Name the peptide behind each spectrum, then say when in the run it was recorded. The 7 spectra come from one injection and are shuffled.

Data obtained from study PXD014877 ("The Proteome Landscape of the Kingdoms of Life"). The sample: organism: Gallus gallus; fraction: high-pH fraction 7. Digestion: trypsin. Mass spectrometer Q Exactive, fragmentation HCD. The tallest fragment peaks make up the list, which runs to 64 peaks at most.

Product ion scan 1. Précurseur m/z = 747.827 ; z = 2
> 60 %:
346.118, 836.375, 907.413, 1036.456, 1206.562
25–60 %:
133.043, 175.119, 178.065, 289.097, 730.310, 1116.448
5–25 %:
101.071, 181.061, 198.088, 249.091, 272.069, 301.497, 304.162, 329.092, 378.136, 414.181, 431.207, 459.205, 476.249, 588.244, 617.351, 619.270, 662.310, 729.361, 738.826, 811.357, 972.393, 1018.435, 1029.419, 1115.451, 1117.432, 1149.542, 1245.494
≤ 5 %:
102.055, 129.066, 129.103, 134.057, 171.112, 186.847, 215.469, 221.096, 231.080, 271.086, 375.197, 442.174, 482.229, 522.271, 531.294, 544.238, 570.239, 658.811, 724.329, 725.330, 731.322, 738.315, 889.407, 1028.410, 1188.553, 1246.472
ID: C[Carbamidomethyl]QGLEASSGETAER
P(correct): 99%
Close rivals: none
Marked peaks: 175.119 = y1 | 304.162 = y2 | 375.197 = y3 | 476.249 = y4 | 662.310 = y6 | 836.375 = y8 | 907.413 = y9 | 1036.456 = y10 | 1149.542 = y11 | 1206.562 = y12 | 289.097 = b2 | 346.118 = b3 | 459.205 = b4 | 588.244 = b5 | 889.407 = y9-H2O | 1188.553 = y12-H2O | 658.811 = y13-H2O^2 | 271.086 = b2-H2O | 272.069 = b2-NH3 | 329.092 = b3-NH3 | 442.174 = b4-NH3 | 570.239 = b5-H2O | 133.043 = a1 | 431.207 = a4 | 738.826 = parent-H2O^2 | 171.112 = internal GL | 101.071 = immonium Q | 102.055 = immonium E
RT: 41.4 min

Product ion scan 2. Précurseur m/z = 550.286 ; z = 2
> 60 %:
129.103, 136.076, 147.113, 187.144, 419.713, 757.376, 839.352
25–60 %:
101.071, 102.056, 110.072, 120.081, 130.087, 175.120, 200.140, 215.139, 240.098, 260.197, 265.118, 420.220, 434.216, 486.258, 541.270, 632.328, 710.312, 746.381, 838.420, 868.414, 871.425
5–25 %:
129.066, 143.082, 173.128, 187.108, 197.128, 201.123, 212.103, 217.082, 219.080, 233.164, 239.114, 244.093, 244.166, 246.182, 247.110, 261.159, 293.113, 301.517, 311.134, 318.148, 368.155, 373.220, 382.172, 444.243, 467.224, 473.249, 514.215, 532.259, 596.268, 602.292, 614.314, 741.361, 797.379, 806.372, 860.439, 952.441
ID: TLQPSEEAPK
P(correct): 99%
Close rivals: none
Marked peaks: 147.113 = y1 | 244.166 = y2 | 444.243 = y4 | 757.376 = y7 | 215.139 = b2 | 129.103 = y1-H2O | 130.087 = y1-NH3 | 868.414 = y8-NH3 | 434.216 = y8-H2O^2 | 197.128 = b2-H2O | 187.144 = a2 | 514.215 = internal PSEEA | 101.071 = immonium Q | 102.056 = immonium E
RT: 44.9 min

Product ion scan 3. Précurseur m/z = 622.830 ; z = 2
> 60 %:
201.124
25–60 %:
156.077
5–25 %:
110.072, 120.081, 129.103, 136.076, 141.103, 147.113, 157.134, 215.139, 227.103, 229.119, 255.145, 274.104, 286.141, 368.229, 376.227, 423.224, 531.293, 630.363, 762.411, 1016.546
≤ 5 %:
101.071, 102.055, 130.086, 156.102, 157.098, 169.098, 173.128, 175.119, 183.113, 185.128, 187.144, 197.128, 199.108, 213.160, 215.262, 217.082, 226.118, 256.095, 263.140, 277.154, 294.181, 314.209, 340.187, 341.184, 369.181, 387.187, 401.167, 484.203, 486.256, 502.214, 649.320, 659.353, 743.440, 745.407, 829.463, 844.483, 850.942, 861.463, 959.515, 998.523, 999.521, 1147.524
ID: DIGDTIVYLVH
P(correct): 99%
Close rivals: none
Marked peaks: 156.077 = y1 | 255.145 = y2 | 368.229 = y3 | 531.293 = y4 | 630.363 = y5 | 743.440 = y6 | 844.483 = y7 | 959.515 = y8 | 1016.546 = y9 | 229.119 = b2 | 286.141 = b3 | 401.167 = b4 | 502.214 = b5 | 998.523 = y9-H2O | 484.203 = b5-H2O | 201.124 = a2 | 187.144 = internal TI-CO | 197.128 = internal TI-H2O | 213.160 = internal IV | 215.139 = internal TI | 217.082 = internal DT | 256.095 = internal GDT-H2O | 263.140 = internal VY | 274.104 = internal GDT | 277.154 = internal YL | 314.209 = internal TIV | 376.227 = internal IVY | 387.187 = internal IGDT | 110.072 = immonium H | 136.076 = immonium Y | 999.521 = y9-H2O isotope
RT: 168.1 min

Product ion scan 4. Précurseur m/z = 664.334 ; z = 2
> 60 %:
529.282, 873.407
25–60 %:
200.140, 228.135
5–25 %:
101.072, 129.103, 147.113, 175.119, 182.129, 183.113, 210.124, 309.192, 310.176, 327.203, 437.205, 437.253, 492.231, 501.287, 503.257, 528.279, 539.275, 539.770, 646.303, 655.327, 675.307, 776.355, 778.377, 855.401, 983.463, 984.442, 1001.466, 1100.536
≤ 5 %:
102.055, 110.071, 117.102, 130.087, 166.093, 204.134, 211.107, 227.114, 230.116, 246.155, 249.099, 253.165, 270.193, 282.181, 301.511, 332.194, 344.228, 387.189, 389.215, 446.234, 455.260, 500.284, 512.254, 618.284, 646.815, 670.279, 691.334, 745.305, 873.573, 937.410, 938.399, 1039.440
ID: QVVQPTGDGGGGAGK
P(correct): 99%
Close rivals: none
Marked peaks: 147.113 = y1 | 204.134 = y2 | 332.194 = y4 | 389.215 = y5 | 446.234 = y6 | 503.257 = y7 | 618.284 = y8 | 675.307 = y9 | 776.355 = y10 | 873.407 = y11 | 437.205 = y11^2 | 1001.466 = y12 | 1100.536 = y13 | 228.135 = b2 | 327.203 = b3 | 455.260 = b4 | 129.103 = y1-H2O | 130.087 = y1-NH3 | 855.401 = y11-H2O | 983.463 = y12-H2O | 984.442 = y12-NH3 | 492.231 = y12-H2O^2 | 210.124 = b2-H2O | 211.107 = b2-NH3 | 309.192 = b3-H2O | 310.176 = b3-NH3 | 437.253 = b4-H2O | 101.072 = a1 | 200.140 = a2 | 655.327 = parent-H2O^2
RT: 30.5 min

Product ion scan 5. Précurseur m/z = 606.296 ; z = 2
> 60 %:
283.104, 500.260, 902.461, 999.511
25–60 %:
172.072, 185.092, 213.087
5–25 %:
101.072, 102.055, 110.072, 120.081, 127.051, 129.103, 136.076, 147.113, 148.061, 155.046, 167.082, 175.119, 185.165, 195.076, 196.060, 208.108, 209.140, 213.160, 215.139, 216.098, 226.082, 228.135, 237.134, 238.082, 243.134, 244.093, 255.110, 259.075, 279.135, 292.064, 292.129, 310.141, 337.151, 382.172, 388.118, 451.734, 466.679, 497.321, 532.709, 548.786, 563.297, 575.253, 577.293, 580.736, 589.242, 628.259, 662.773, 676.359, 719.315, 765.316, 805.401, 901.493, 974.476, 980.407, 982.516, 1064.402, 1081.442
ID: DPPPEVTEATR
P(correct): 90%
Close rivals: none
Marked peaks: 175.119 = y1 | 577.293 = y5 | 676.359 = y6 | 805.401 = y7 | 902.461 = y8 | 451.734 = y8^2 | 999.511 = y9 | 500.260 = y9^2 | 548.786 = y10^2 | 213.087 = b2 | 310.141 = b3 | 195.076 = b2-H2O | 292.129 = b3-H2O | 185.092 = a2 | 102.055 = immonium E
RT: 56.6 min

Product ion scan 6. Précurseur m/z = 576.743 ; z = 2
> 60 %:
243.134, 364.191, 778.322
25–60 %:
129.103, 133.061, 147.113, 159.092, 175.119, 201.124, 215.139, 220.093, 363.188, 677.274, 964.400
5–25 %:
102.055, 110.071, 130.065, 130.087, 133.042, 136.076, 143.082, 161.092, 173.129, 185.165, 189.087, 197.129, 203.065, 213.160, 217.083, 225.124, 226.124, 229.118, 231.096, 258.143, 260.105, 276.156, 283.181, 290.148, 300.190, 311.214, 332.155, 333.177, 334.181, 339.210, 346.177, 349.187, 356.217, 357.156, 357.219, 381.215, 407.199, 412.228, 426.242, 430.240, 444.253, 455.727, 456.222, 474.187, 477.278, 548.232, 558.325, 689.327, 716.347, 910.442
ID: TSWTEEEDR
P(correct): 99%
Close rivals: none
Marked peaks: 175.119 = y1 | 290.148 = y2 | 548.232 = y4 | 677.274 = y5 | 778.322 = y6 | 964.400 = y7 | 189.087 = b2 | 474.187 = y7-NH3^2 | 357.156 = b3-H2O | 161.092 = a2 | 102.055 = immonium E | 159.092 = immonium W
RT: 44.4 min

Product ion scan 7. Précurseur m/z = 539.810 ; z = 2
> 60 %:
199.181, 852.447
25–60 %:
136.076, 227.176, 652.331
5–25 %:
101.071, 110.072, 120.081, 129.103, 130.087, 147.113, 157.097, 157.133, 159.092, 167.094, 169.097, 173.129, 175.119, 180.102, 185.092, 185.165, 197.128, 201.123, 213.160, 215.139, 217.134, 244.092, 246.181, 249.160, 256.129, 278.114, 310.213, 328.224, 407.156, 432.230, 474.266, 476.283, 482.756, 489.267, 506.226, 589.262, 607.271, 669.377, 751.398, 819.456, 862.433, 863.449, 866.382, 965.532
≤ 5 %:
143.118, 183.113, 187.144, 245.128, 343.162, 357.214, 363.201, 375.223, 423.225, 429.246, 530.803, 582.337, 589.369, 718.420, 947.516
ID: LLTVYNEVK
P(correct): 99%
Close rivals: none
Marked peaks: 147.113 = y1 | 246.181 = y2 | 375.223 = y3 | 489.267 = y4 | 652.331 = y5 | 751.398 = y6 | 852.447 = y7 | 965.532 = y8 | 227.176 = b2 | 328.224 = b3 | 129.103 = y1-H2O | 130.087 = y1-NH3 | 357.214 = y3-H2O | 947.516 = y8-H2O | 474.266 = y8-H2O^2 | 310.213 = b3-H2O | 199.181 = a2 | 530.803 = parent-H2O^2 | 173.129 = internal TV-CO | 183.113 = internal TV-H2O | 187.144 = internal LT-CO | 197.128 = internal LT-H2O | 201.123 = internal TV | 215.139 = internal LT | 244.092 = internal NE | 278.114 = internal YN | 343.162 = internal NEV | 407.156 = internal YNE | 506.226 = internal VYNE | 136.076 = immonium Y
Probably mixed in: HIHITQATEIITSR (3+), giving 175.119 = y1 | 363.201 = y3 | 476.283 = y4 | 589.369 = y5 | 819.456 = y7
RT: 91.2 min